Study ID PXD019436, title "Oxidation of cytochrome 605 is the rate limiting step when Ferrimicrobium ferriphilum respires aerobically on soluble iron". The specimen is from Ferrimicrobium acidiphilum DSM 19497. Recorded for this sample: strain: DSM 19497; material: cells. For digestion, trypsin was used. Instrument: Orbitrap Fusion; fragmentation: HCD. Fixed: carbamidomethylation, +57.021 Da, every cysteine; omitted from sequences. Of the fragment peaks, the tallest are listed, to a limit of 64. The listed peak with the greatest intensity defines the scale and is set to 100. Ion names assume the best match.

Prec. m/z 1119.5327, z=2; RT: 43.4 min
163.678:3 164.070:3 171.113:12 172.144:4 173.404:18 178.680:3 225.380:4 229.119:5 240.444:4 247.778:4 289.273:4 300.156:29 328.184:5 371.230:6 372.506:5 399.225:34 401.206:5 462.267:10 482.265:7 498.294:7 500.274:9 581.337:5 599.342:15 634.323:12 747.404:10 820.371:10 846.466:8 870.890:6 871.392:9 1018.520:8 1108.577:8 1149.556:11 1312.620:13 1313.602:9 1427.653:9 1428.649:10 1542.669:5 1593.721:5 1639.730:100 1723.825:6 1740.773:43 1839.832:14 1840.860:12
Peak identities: 462.267 y4 | 634.323 y6 | 747.404 y7 | 846.466 y8 | 1018.520 y10 | 1149.556 y11 | 1312.620 y12 | 1427.653 y13 | 1542.669 y14 | 1639.730 y15 | 820.371 y15^2 | 1740.773 y16 | 870.890 y16^2 | 1839.832 y17 | 171.113 b2 | 300.156 b3 | 399.225 b4 | 498.294 b5 | 599.342 b6 | 581.337 b6-H2O | 371.230 a4 | 229.119 VE internal | 328.184 VEV internal | 871.392 y16^2+i | 1428.649 y13+i
Candidates:
- AVEVVTPDDYMGDVIGDLSSR: 99%
PTMs: none | Calculated mass: 2237.0522 Da | Intensity explained: 78% | Bond coverage: 14 of 20 | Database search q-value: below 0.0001 | Taxon: Ferrimicrobium acidiphilum | Observed mass: 2237.051 Da | Specificity: one end was not made by the enzyme | Residues the ladder does not order: A1-V2, G12-D13, G16-D17, L18-R21